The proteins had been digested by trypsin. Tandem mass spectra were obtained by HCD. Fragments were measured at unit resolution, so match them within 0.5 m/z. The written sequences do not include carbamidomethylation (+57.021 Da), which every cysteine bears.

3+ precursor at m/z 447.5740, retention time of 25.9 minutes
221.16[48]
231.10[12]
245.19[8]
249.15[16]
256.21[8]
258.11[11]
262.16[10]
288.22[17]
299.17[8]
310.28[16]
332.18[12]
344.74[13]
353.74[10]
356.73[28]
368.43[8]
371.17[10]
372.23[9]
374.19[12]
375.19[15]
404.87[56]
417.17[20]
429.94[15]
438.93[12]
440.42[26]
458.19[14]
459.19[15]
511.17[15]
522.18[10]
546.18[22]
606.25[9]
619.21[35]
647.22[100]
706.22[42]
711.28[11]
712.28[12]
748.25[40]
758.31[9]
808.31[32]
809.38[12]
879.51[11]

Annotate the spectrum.
y(3) at 374.19, y(4) at 511.17, y(4)++ at 256.21, y(6) at 711.28, y(7) at 808.31, y(7)++ at 404.87, y(8) at 879.51, y(8)++ at 440.42, b(2) at 221.16, y(5)-H2O at 606.25, y(7) isotope at 809.38

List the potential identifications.
#1 YGQIAPSLHAQR - 99%